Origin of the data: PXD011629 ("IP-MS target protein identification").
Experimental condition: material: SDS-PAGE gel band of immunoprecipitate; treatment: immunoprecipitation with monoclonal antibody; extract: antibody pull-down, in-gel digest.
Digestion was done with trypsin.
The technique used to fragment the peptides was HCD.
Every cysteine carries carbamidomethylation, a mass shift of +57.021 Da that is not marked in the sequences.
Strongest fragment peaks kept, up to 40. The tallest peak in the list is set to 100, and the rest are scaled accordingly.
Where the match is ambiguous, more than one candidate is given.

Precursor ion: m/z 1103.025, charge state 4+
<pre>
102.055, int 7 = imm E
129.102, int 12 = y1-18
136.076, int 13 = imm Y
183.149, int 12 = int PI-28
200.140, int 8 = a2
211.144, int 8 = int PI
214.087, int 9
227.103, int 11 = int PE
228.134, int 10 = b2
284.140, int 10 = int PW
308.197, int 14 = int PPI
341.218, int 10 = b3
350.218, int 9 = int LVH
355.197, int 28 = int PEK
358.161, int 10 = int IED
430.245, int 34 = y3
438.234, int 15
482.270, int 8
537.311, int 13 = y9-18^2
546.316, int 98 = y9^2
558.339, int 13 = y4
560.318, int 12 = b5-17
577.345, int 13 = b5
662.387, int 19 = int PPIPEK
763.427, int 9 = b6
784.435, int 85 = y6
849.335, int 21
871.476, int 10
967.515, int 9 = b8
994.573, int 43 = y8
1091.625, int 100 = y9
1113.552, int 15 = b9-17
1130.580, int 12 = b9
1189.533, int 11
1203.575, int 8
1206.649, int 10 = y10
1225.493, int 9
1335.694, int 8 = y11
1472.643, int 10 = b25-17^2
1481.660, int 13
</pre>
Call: QVLVHWGFYPDSYDTWVHSNDVDAEIEDPPIPEKPWK (probable)
Molecular formula: C206H286N48O61 | Protein match: SWI/SNF complex subunit SMARCC1 (SMARCC1, Q92922) | Residues: 228-264 | Species: Homo sapiens | Measured neutral mass: 4408.071 Da | Order taken from the database: Q1-V2, V4-H5, G7-F8, P10-I26, P30-I31, P32-E33, P35-K37